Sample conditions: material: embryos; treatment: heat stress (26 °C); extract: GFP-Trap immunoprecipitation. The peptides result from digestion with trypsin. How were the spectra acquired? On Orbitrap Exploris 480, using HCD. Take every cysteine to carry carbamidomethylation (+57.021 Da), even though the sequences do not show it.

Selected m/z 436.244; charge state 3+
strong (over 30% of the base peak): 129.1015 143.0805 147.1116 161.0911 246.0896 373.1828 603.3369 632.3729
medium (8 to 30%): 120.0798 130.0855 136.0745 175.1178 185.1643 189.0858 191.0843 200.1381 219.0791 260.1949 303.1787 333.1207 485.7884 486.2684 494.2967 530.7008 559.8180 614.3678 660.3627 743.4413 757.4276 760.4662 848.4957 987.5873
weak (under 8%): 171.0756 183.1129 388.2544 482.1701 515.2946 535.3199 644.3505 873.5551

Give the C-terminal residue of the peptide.
Lysine [K].

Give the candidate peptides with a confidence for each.
TSMNIKPFQIK (99%)

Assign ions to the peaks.
120.0798 [immonium F] | 129.1015 [y(1)-H2O] | 130.0855 [y(1)-NH3] | 147.1116 [y(1)] | 161.0911 [a(2)] | 171.0756 [b(2)-H2O] | 189.0858 [b(2)] | 191.0843 [int(SM-CO)] | 219.0791 [int(SM)] | 246.0896 [int(MN)] | 260.1949 [y(2)] | 333.1207 [int(SMN)] | 373.1828 [int(PFQ)] | 388.2544 [y(3)] | 485.7884 [y(8)-NH3^2] | 486.2684 [int(PFQI)] | 494.2967 [y(8)^2] | 535.3199 [y(4)] | 559.8180 [y(9)^2] | 603.3369 [y(10)^2] | 632.3729 [y(5)] | 743.4413 [y(6)-NH3] | 760.4662 [y(6)] | 873.5551 [y(7)] | 987.5873 [y(8)]

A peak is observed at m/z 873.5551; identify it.
m/z: 873.5551 | Ion: y(7) | Description: the last 7 residues (IKPFQIK), charge 1+

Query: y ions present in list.
y1, y2, y3, y4, y5, y6, y7, y8, y9 and y10.

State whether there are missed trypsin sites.
None were missed.